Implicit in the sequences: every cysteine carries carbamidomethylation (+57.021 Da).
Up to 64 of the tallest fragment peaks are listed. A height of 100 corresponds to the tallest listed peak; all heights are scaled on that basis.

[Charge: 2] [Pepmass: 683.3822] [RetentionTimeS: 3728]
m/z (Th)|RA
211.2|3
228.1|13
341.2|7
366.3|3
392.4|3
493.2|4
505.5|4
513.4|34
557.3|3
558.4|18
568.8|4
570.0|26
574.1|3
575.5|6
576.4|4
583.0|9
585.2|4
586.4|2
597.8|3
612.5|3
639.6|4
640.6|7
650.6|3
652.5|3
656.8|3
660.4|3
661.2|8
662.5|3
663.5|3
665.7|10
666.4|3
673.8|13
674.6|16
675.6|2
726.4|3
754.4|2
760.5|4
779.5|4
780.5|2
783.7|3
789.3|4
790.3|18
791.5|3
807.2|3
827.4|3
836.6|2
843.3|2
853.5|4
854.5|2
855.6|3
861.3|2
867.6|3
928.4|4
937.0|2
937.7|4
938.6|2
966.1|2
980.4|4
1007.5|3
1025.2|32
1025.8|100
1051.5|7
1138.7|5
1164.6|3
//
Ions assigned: y_3 +ANR(+6.02) at 366.3, y_4 +F at 513.4, y_7 +TNV at 827.4, y_9 +PT at 1025.8, y_10 +I at 1138.7, y_10 2+ at 570.0, b_2 +LN at 228.1, b_3 +I at 341.2, b_7 at 754.4, b_8 +V at 853.5, y_9-H2O at 1007.5, b_2-NH3 at 211.2, p-H2O 2+ at 674.6, b_8 iso1 at 854.5
Suggested sequence: LNIPTTNVFANR(+6.02) (0.99)
PTMs: a heavy SILAC label on R12; Calculated monoisotopic mass: 1364.7508 Da; Intensity explained: 47%; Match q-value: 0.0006; Protein match: Phosphoserine phosphatase (Psph, Q99LS3); Location: 123-134; Species: Mus musculus

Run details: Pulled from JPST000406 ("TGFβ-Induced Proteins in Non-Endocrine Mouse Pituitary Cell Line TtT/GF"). Organism(s): Mus musculus. Recorded for this sample: strain: TtT/GF; material: cultured cells; silac mix: vehicle (light) and SB431542 TGFβ receptor I inhibitor (heavy); fraction: fraction 19. Enzyme: trypsin. Acquisition instrument: LTQ Orbitrap. Fragment masses are of low resolution, good to about 0.5 m/z.